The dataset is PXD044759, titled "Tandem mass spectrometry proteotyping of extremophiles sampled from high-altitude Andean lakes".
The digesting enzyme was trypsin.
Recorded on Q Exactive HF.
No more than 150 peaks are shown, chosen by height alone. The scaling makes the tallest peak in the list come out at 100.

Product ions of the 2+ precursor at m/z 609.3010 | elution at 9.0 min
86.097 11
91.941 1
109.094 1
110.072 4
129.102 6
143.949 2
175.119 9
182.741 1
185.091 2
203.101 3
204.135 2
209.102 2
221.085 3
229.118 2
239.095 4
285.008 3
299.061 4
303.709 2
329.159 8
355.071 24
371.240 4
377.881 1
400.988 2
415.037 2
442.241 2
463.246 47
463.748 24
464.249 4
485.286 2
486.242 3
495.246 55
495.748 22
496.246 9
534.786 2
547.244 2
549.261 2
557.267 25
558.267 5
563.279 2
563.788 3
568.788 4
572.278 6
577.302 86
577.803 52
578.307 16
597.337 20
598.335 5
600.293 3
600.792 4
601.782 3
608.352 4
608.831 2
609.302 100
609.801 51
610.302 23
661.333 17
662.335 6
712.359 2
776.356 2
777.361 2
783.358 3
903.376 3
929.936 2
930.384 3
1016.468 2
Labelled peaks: y1+ +R 175.12 | y5+ 661.33 | y6+ +D 776.36 | y8++ +GR 495.25 | b2+ +ID 229.12 | b4+ +GR 442.24 | b5+ +D 557.27 | b7+ +PE 783.36 | b8+ +M(+15.99) 930.38 | y3-CH4SO+ 371.24 | y4-NH3+ 547.24 | y5-CH4SO+ 597.34 | y6-CH4SO+ 712.36 | y8-CH4SO++ 463.25 | y8-H2O++ 486.24 | p-CH4SO++ 577.30 | p-H2O++ 600.29 | p-NH3++ 600.79 | p++ 609.30 | internal DGR 329.16 | L/I immonium 86.10 | y8-CH4SO++ isotope 463.75 | y8-CH4SO++ 2nd isotope 464.25 | y8++ isotope 495.75 | y8++ 2nd isotope 496.25 | b5+ isotope 558.27 | p-CH4SO++ isotope 577.80 | p-CH4SO++ 2nd isotope 578.31 | p++ isotope 609.80 | p++ 2nd isotope 610.30 | y5+ isotope 662.34 | y6+ isotope 777.36
Peptide call: IDGRDPEM(+15.99)IR
Confidence: 0.98
Modified residues: oxidation on M8
Chemical formula: C49H84N16O18S
Theoretical neutral mass: 1216.5870 Da
Error: +0.3 ppm
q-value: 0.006
Residues the ladder does not order: I1-D2, G3-R4, P6-E7